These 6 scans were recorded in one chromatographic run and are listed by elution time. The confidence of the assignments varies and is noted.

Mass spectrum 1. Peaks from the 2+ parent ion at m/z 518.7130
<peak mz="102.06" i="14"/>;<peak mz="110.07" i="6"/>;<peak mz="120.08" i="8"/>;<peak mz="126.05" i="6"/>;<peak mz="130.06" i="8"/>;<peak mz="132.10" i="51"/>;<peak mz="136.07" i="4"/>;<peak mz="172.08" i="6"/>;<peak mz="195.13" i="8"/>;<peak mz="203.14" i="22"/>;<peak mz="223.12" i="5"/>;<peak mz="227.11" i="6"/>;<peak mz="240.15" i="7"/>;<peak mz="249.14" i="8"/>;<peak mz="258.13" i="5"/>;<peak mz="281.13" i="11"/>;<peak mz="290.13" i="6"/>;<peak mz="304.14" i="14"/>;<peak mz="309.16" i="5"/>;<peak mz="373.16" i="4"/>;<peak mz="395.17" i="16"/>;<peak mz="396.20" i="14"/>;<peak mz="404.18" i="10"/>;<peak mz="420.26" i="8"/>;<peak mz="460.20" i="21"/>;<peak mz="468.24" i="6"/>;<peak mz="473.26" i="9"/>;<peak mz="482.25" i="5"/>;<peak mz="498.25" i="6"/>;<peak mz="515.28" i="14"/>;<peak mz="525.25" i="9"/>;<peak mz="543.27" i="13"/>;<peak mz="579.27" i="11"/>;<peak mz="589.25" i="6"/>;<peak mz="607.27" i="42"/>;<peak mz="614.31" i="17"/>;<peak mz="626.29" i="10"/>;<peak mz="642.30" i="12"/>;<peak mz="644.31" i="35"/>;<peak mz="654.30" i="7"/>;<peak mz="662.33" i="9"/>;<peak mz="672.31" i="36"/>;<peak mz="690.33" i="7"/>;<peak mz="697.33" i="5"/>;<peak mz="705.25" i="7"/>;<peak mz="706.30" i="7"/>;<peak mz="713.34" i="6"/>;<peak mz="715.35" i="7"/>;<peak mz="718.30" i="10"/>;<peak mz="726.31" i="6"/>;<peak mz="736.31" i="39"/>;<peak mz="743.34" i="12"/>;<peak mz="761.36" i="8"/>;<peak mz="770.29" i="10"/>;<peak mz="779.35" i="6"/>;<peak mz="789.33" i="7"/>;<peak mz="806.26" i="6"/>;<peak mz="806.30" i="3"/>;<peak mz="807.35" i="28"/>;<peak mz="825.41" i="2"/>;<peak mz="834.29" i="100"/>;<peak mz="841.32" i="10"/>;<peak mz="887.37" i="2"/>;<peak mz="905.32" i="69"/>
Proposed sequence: RM[Oxidation]S[Phospho]SFEAL
How sure: 55%
Alternative assignments: RM[Oxidation]SS[Phospho]FEAL (45%)
Same sequence; the site is what is uncertain.
Fragment ions (top candidate):
- y1+, 132.10
- y2+, 203.14
- b2+, 304.14
- b6+, 834.29
- b7+, 905.32
- b2-CH4SO+, 240.15
- b4-H3PO4+, 460.20
- b5-H3PO4+, 607.27
- b6-H3PO4+, 736.31
- b6-CH4SO+, 770.29
- b7-H3PO4+, 807.35
- b7-CH4SO+, 841.32
- b7-H3PO4++, 404.18
- imm(F), 120.08

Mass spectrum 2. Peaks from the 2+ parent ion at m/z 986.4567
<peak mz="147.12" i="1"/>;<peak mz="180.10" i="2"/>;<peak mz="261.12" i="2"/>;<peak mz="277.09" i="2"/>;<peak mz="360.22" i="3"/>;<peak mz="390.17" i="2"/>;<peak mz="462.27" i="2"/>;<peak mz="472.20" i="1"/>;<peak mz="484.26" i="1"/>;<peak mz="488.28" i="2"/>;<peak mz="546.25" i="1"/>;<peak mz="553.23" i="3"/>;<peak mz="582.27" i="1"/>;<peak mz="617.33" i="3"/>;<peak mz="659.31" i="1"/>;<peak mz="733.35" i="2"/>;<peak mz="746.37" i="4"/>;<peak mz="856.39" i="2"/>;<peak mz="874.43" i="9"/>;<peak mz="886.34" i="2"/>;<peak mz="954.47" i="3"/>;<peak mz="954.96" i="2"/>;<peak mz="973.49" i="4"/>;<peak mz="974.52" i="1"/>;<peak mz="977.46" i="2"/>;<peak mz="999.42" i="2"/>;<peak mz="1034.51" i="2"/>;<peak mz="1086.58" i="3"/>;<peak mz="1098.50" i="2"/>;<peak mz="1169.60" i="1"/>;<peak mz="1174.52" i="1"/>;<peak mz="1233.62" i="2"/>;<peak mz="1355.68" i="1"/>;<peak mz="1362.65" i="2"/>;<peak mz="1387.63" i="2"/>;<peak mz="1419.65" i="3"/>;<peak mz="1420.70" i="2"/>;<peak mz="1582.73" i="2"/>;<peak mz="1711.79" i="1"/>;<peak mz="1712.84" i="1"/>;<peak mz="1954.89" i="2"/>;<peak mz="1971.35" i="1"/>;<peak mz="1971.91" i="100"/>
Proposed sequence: LM[Oxidation]EYGNM[Dioxidation]LVQEQQNVK
How sure: 35%
Fragment ions:
- y3+, 360.22
- y4+, 488.28
- y11+, 1362.65
- y12+, 1419.65
- y13+, 1582.73
- y14+, 1711.79
- y14++, 856.39
- b2+, 261.12
- b3+, 390.17
- b4+, 553.23
- y8-H2O+, 954.47
- prec-H2O++, 977.46
- prec+, 1971.91

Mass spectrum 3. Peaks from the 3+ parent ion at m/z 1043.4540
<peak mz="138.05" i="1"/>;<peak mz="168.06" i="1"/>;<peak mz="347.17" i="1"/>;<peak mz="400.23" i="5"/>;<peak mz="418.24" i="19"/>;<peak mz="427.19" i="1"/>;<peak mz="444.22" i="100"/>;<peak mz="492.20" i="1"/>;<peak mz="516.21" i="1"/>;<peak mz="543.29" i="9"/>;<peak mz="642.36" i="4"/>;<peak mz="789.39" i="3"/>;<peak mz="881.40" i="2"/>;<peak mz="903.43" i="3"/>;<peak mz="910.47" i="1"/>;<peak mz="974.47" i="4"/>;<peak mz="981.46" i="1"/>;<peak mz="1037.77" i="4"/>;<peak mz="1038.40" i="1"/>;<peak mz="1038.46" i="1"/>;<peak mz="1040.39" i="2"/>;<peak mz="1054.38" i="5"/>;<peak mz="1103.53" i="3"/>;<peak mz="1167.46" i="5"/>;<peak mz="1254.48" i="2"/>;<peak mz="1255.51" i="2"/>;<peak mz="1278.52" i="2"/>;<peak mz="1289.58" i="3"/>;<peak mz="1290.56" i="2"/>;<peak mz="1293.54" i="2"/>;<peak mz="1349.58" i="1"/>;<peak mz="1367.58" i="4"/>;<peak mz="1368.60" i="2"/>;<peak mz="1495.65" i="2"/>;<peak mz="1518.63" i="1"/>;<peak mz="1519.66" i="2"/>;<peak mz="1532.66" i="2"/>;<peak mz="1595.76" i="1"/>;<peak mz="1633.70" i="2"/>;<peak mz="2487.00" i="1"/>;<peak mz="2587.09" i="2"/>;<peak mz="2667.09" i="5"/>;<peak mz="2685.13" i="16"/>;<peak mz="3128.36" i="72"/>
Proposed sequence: TTDC[Glutathione]TGGILSIQTDQGEEANM[Oxidation]VVPGDR
How sure: 80%
Fragment ions:
- y3+, 347.17
- y4+, 444.22
- y5+, 543.29
- y6+, 642.36
- y7+, 789.39
- y8+, 903.43
- y9+, 974.47
- y10+, 1103.53
- y12+, 1289.58
- y14+, 1532.66
- y15+, 1633.70
- y16++, 881.40
- y18++, 981.46
- b8+, 1054.38
- b9+, 1167.46
- b10+, 1254.48
- b11+, 1367.58
- b12+, 1495.65
- b21+, 2487.00
- b23+, 2685.13
- y4-NH3+, 427.19
- y9-CH4SO+, 910.47
- b11-H2O+, 1349.58
- b23-H2O+, 2667.09
- prec-NH3+++, 1037.77
- prec+, 3128.36

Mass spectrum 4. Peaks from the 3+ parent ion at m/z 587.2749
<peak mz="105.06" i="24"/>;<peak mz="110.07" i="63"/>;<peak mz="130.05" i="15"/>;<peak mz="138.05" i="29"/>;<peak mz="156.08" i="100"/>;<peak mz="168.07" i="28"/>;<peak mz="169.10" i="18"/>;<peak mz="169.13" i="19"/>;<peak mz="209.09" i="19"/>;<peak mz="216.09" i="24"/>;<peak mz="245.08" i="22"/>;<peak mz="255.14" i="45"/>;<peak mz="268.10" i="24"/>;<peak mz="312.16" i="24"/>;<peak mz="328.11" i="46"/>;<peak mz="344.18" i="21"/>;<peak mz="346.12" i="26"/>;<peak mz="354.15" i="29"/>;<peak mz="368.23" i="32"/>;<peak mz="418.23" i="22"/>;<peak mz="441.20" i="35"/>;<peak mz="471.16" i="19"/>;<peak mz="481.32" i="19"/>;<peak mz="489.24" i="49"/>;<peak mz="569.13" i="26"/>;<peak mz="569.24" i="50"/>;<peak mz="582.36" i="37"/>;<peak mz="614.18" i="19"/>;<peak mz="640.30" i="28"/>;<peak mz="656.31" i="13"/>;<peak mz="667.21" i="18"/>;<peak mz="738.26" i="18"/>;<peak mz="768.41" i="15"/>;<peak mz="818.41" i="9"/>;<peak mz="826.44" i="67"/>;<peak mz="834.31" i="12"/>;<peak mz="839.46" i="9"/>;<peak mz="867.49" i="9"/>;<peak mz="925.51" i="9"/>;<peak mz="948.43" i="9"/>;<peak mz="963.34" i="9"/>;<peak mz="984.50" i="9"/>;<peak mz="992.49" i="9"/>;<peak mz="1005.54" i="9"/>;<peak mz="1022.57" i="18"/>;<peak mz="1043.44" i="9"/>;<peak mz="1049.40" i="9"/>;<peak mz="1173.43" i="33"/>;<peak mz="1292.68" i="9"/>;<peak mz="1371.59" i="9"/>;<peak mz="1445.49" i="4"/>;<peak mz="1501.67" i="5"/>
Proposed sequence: SQS[Phospho]FHAPVDETLIVH
How sure: 70%
Alternative assignments: S[Phospho]QSFHAPVDETLIVH (30%)
Same sequence; the site is what is uncertain.
Fragment ions (top candidate):
- y1+, 156.08
- y2+, 255.14
- y3+, 368.23
- y4+, 481.32
- y5+, 582.36
- y7+, 826.44
- y8+, 925.51
- y9+, 1022.57
- b5+, 667.21
- b6+, 738.26
- b9+, 1049.40
- b5-H3PO4+, 569.24
- b6-H3PO4+, 640.30
- internal AP, 169.10
- internal DET-H2O, 328.11
- internal DET, 346.12
- imm(H), 110.07

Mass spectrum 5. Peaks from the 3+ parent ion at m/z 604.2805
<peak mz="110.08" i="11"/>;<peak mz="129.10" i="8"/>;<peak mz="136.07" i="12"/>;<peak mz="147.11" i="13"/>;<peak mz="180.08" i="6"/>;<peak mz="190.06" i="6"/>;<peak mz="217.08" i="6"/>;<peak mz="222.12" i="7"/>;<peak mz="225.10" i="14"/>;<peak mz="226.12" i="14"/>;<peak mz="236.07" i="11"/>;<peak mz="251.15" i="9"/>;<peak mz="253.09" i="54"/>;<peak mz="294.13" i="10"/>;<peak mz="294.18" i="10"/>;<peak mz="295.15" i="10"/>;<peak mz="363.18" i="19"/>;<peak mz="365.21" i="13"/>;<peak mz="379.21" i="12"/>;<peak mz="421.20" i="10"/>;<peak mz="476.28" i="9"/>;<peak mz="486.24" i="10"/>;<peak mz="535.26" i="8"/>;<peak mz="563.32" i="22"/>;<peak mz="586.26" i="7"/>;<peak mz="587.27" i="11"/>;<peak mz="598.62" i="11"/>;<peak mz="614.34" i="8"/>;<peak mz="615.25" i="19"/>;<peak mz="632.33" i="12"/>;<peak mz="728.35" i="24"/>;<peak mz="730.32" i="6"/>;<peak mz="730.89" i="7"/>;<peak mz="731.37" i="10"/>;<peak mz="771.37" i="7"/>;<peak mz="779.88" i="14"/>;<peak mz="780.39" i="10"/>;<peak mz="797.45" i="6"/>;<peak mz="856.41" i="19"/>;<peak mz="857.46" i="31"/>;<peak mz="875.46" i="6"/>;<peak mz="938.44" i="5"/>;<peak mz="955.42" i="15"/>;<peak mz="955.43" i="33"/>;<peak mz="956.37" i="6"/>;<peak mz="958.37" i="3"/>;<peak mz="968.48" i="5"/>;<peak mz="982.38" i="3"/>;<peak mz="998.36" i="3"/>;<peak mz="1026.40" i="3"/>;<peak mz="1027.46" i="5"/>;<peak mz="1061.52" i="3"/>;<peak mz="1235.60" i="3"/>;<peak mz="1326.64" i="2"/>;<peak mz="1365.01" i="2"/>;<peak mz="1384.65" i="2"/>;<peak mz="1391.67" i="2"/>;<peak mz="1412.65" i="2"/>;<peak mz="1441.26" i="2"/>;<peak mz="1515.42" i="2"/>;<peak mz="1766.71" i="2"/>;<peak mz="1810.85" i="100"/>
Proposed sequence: DHPQHLQPQS[Phospho]PTAFK
How sure: 99%
Fragment ions:
- y1+, 147.11
- y2+, 294.18
- y5+, 563.32
- y6+, 730.32
- y8+, 955.43
- y13++, 779.88
- b2+, 253.09
- b6+, 728.35
- b7+, 856.41
- y8-H3PO4+, 857.46
- y13-H3PO4++, 730.89
- internal HL, 251.15
- internal HPQ, 363.18

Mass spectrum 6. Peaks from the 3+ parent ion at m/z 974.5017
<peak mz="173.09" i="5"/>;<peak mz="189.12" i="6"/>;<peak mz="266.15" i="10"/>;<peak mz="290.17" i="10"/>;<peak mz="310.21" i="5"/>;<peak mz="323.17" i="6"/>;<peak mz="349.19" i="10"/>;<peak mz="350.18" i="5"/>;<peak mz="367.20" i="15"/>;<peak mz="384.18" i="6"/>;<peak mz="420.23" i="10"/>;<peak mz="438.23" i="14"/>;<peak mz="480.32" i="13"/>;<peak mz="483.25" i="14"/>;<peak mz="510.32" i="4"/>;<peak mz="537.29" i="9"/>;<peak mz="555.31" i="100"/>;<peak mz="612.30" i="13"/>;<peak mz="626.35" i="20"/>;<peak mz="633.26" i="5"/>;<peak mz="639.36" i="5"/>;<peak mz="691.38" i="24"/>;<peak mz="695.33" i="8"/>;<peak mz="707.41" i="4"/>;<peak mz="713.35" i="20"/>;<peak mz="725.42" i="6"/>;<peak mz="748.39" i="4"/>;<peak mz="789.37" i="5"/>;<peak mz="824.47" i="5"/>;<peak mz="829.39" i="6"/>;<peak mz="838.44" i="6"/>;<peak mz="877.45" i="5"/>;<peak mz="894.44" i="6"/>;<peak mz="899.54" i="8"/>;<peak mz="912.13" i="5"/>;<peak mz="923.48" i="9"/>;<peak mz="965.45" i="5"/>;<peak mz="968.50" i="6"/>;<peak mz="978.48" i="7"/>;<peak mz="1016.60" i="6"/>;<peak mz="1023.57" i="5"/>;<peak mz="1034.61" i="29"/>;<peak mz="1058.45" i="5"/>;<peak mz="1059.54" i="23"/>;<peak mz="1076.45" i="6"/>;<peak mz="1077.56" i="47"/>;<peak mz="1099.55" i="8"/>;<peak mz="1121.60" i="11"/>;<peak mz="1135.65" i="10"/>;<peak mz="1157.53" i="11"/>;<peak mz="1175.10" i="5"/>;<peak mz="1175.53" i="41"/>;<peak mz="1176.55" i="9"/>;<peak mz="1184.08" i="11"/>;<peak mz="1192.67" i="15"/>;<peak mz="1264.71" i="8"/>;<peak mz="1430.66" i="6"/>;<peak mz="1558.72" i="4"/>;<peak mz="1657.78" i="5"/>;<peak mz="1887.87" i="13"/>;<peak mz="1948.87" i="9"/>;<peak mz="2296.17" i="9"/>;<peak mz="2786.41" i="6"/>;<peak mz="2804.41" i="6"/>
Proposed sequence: VAS[Phospho]PPTGVGETVPSAGAVETPIVVAPPATAV
How sure: 80%
Alternative assignments: VASPPT[Phospho]GVGETVPSAGAVETPIVVAPPATAV (15%)
Same sequence; the site is what is uncertain.
Fragment ions (top candidate):
- y2+, 189.12
- y3+, 290.17
- y6+, 555.31
- y7+, 626.35
- y8+, 725.42
- y9+, 824.47
- y11+, 1034.61
- y12+, 1135.65
- y13+, 1264.71
- b6+, 633.26
- b8+, 789.37
- b11+, 1076.45
- b12+, 1175.53
- b15+, 1430.66
- b17+, 1558.72
- b18+, 1657.78
- b20+, 1887.87
- b24+, 2296.17
- b30+, 2804.41
- y8-H2O+, 707.41
- y11-H2O+, 1016.60
- b8-H3PO4+, 691.38
- b9-H3PO4+, 748.39
- b10-H3PO4+, 877.45
- b11-H3PO4+, 978.48
- b11-H2O+, 1058.45
- b12-H3PO4+, 1077.56
- b12-H2O+, 1157.53
- b30-H2O+, 2786.41
- prec-H2O+++, 968.50
- internal PPAT, 367.20
- internal PSAGA, 384.18
- internal PPATA, 438.23
- internal PIVVA, 480.32
- internal PSAGAV, 483.25

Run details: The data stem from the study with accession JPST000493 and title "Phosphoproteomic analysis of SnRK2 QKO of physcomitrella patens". The study looks for phosphoproteins that act downstream of SnRK2 protein kinases in abscisic acid (ABA) signalling in the moss Physcomitrella patens. Phosphoproteomes of a SnRK2 quadruple knockout mutant were measured by label-free LC-MS/MS, presumably alongside wild type. Proteolytic enzyme: trypsin. The instrument in this experiment was TripleTOF 5600.